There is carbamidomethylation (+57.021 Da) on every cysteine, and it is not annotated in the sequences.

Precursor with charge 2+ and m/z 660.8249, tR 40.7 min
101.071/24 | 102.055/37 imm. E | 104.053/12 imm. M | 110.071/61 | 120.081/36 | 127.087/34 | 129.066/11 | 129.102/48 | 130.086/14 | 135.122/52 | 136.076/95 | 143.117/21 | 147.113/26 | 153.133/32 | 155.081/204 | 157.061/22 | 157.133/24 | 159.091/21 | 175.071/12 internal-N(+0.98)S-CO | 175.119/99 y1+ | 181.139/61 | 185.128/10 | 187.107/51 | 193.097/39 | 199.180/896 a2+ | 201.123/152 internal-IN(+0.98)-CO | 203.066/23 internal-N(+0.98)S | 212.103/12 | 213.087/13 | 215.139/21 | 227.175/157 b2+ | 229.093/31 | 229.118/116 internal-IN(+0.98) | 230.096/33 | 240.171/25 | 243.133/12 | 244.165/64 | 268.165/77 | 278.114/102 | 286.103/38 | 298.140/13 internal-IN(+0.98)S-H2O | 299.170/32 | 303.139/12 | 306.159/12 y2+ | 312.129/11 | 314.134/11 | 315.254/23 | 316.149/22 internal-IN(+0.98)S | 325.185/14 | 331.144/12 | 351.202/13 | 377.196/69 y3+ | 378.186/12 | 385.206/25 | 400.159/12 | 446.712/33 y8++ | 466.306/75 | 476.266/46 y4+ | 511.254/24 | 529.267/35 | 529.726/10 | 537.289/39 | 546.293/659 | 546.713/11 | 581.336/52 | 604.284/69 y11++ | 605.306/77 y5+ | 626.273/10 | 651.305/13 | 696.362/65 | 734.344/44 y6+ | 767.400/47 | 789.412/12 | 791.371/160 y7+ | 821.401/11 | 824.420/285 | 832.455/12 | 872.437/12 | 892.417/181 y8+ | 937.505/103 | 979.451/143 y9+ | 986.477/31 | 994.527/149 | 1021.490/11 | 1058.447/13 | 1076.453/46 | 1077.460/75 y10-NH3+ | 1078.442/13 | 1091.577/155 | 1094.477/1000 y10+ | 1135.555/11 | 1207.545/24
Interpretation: LIN(+0.98)STGEEVAMR (confidence 0.99)
Monoisotopic mass: 1319.6391 Da
Error: -2.9 ppm
Matched intensity: 50%
Bond coverage: 11 of 11
Protein match: Prelamin-A/C (LMNA, P02545)
Neutral mass: 1319.635 Da
Residues the ladder does not order: none

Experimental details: The sample was sourced from Homo sapiens. The sample: run type: fraction series; material: primary fibroblasts, quiescent; genotype: mixed 1:1: Atg5 knockout and wild type with vector; method: SILAC 13C6 Arg/Lys heavy (wild type) vs light (Atg5-/-), high-pH fractionation, Q Exactive; silac mix: heavy wild type plus vector, light Atg5-/-; fraction: fraction 2. Fragmentation mode: HCD.